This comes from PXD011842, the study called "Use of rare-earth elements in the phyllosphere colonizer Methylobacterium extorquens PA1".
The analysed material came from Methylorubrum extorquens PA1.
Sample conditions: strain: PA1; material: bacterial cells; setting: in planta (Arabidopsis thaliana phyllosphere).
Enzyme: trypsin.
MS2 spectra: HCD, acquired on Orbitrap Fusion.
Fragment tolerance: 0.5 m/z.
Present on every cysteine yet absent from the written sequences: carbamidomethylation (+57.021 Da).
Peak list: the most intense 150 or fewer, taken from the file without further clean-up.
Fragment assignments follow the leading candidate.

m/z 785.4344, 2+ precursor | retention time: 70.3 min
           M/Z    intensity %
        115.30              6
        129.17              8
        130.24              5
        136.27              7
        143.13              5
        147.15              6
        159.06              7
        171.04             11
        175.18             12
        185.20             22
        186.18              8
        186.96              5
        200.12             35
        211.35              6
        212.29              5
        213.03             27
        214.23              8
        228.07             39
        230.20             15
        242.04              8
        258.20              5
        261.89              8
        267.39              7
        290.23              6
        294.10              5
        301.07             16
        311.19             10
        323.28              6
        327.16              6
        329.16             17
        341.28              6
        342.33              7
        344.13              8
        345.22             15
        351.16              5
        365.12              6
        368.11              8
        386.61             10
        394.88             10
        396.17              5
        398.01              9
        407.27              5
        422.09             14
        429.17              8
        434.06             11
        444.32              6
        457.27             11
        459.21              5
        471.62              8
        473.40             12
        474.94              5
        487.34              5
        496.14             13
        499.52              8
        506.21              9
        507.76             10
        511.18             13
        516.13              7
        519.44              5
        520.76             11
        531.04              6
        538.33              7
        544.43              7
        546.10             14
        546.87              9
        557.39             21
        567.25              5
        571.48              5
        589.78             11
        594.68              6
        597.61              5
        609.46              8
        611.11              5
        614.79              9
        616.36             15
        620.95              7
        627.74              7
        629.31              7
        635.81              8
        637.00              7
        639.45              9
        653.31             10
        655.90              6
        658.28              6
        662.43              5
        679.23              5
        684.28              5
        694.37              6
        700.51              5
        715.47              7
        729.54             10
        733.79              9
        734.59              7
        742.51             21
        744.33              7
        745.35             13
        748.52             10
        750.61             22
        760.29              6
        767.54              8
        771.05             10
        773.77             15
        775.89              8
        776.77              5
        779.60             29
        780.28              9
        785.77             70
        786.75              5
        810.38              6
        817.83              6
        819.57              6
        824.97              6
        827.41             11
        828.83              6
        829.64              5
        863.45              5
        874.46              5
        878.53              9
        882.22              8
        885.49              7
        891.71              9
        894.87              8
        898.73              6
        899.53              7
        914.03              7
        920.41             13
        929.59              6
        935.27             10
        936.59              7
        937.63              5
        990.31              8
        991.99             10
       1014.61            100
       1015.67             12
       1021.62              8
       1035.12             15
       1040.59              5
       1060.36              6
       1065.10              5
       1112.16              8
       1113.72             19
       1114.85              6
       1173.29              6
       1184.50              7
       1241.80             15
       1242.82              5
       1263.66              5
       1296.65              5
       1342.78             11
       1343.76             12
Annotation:
175.18,y1
345.22,y3
487.34,y5
616.36,y6
729.54,y7
899.53,y9
1014.61,y10
1113.72,y11
557.39,y11²⁺
1241.80,y13
1342.78,y14
228.07,b2
329.16,b3
457.27,b5
742.51,b8
311.19,b3-H2O
368.11,b4-H2O
538.33,b6-H2O
653.31,b7-H2O
936.59,b10-H2O
200.12,a2
1015.67,y10 iso1
1114.85,y11 iso1
1242.82,y13 iso1
What it could be: {"NITGAVN[Deamidated]AVIEAAGLR": "98%"}
Theoretical neutral mass: 1568.8522 Da; Mass error: +1.3 ppm; Bond coverage: 11 of 15; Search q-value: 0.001; Taxon: Methylorubrum extorquens; Order not shown by the fragments: N1-I2, G4-A5, G14-L15